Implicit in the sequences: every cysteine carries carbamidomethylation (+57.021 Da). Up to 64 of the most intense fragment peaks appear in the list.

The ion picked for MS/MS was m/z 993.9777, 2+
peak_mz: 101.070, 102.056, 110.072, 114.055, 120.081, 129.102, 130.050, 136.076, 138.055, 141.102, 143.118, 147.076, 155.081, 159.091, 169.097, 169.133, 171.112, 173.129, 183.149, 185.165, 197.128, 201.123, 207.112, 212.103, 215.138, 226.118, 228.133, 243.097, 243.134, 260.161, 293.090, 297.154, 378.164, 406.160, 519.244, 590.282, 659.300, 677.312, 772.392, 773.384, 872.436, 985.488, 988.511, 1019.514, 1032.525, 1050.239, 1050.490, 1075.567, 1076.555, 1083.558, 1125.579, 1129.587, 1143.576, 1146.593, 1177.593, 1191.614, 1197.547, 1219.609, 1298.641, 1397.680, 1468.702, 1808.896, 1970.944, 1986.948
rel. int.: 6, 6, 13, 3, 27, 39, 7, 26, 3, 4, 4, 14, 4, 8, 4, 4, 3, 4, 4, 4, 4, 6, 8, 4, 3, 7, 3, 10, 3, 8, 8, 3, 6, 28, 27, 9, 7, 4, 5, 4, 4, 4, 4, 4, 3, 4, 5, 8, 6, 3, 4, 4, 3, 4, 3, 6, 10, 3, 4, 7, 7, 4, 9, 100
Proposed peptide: (+42.01)-AEYLASIFGTEKDKVNC [99%]
Molecular formula: C87H135N21O30S; Calculated mass: 1985.9404 Da; Intensity explained: 54%; Bonds covered: 10 of 16; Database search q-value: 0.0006; Observed mass: 1985.941 Da; Residues the ladder does not order: G9-V15
Interpreted peaks: y2 +NC = 293.09, y9 = 1050.49, y10 +F = 1197.55, y12 +SI = 1397.68, y13 +A = 1468.70, b1 +(+42.01)-A = 114.06, b2 +E = 243.10, b3 +Y = 406.16, b4 +L = 519.24, b5 +A = 590.28, b6 +S = 677.31, b16 = 1808.90, b6-H2O = 659.30, b7-H2O = 772.39, a3 = 378.16, parent = 1986.95, immonium E = 102.06, immonium F = 120.08, immonium Y = 136.08

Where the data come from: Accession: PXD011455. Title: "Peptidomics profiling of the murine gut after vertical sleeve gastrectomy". Species: Mus musculus. No protease digestion was performed before the peptides were measured. Run on Q Exactive.